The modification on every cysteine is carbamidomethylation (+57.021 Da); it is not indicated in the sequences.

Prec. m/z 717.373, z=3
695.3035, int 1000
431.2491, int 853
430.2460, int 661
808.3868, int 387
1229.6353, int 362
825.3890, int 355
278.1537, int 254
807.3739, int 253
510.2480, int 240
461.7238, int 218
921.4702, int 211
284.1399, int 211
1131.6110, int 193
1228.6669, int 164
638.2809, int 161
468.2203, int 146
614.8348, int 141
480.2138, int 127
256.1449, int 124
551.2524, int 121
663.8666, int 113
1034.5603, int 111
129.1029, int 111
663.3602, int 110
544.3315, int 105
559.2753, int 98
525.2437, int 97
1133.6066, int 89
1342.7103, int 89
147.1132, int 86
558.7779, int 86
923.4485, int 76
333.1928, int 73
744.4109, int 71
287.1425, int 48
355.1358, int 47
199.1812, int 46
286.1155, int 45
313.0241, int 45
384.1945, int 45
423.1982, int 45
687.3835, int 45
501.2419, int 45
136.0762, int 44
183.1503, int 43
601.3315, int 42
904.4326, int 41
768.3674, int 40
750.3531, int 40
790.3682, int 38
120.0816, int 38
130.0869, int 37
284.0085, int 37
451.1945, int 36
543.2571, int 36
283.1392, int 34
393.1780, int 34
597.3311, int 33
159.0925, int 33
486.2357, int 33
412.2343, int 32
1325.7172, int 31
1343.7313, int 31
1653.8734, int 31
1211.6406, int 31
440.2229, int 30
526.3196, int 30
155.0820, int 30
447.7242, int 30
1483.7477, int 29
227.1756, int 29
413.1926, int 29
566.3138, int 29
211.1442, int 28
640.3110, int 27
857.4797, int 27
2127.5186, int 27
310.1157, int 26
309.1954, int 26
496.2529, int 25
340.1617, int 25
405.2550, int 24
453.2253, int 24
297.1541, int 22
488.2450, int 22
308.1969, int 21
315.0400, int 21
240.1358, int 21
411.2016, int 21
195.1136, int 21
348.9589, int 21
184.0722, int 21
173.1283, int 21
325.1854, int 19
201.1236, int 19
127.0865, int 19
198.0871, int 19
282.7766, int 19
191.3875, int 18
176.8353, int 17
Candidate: GGGGGSLGPGAGPPPLLLGSASDMK, 99%
PTMs: none | Calculated mass: 2149.0838 Da | Backbone bonds with an ion: 18 of 24 | Protein: Protein FAM43A (FAM43A, Q8N2R8) | Location: 326-350 | Protein's organism: Homo sapiens | Stretches of unproven order: S6-L7, G10-A11
Matched peaks: 695.3035 = y(7)+, 808.3868 = y(8)+, 1229.6353 = b(16)+, 825.3890 = b(12)+, 278.1537 = y(2)+, 807.3739 = b(12)-H2O+, 921.4702 = y(9)+, 1131.6110 = y(11)+, 1228.6669 = y(12)+, 638.2809 = y(6)+, 468.2203 = b(7)-H2O+, 614.8348 = y(12)++, 480.2138 = y(4)+, 551.2524 = y(5)+, 663.8666 = y(13)++ isotope, 1034.5603 = y(10)+, 129.1029 = y(1)-H2O+, 663.3602 = y(13)++, 525.2437 = b(8)-H2O+, 1342.7103 = b(17)+, 147.1132 = y(1)+, 355.1358 = b(6)-H2O+, 199.1812 = internal LL-CO, 286.1155 = b(5)+, 183.1503 = internal PL-CO, 904.4326 = b(13)-H2O+, 768.3674 = b(11)+, 750.3531 = b(11)-H2O+, 790.3682 = y(8)-H2O+, 130.0869 = y(1)-NH3+, 543.2571 = b(8)+, 283.1392 = internal GPGA, 393.1780 = y(3)+, 486.2357 = b(7)+, 1325.7172 = y(13)+, 155.0820 = internal GP, 227.1756 = internal LL, 566.3138 = y(11)++, 211.1442 = internal PL, 640.3110 = b(9)+, 308.1969 = internal PPL, 195.1136 = internal PP, 173.1283 = internal SL-CO, 325.1854 = internal LGPG, 201.1236 = internal SL, 127.0865 = internal GP-CO

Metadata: Sample organism: Homo sapiens. Frag. method: HCD.